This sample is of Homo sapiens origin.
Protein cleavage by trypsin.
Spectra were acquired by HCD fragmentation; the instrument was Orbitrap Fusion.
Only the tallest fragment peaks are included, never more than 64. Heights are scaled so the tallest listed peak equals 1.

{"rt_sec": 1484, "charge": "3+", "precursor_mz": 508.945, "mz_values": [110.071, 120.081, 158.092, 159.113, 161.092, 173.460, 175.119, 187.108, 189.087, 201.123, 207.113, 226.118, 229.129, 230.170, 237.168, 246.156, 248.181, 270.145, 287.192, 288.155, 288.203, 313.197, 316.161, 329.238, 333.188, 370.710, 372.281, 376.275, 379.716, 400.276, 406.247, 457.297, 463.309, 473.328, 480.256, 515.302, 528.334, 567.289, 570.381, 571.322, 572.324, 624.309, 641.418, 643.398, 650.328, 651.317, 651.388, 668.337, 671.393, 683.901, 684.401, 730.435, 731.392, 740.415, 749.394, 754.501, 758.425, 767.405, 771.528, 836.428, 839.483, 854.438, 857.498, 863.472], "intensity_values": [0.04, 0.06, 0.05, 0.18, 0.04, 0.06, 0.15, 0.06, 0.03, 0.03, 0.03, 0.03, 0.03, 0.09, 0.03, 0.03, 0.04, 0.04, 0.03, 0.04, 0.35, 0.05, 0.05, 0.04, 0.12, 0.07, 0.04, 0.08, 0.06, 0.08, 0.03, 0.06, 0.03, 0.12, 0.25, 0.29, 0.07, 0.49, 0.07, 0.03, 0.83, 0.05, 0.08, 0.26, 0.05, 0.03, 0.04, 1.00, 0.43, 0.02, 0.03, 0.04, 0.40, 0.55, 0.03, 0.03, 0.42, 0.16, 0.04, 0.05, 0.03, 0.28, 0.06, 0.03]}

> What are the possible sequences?
[+229.1629]-GIDGVSVTSFSAR 0.99

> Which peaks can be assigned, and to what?
120.08 (Imm-F), 158.09 (y1-NH3), 159.11 (internal VS-CO), 161.09 (internal TS-CO), 175.12 (y1), 187.11 (internal VS), 189.09 (internal TS), 201.12 (internal VT), 229.13 (y2-NH3), 230.17 (intact tag), 246.16 (y2), 270.15 (internal SVT-H2O), 287.19 (b1), 288.16 (internal SVT), 316.16 (y3-NH3), 333.19 (y3), 372.28 (a2), 400.28 (b2), 480.26 (y4), 515.30 (b3), 567.29 (y5), 572.32 (b4), 643.40 (a5), 650.33 (y6-H2O), 668.34 (y6), 671.39 (b5), 730.44 (a6), 740.42 (b6-H2O), 749.39 (y7-H2O), 758.43 (b6), 767.41 (y7), 836.43 (y8-H2O), 839.48 (b7-H2O), 854.44 (y8), 857.50 (b7)

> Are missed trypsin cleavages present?
Missed sites: 0.

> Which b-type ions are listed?
b1, b2, b3, b4, b5, b6 and b7.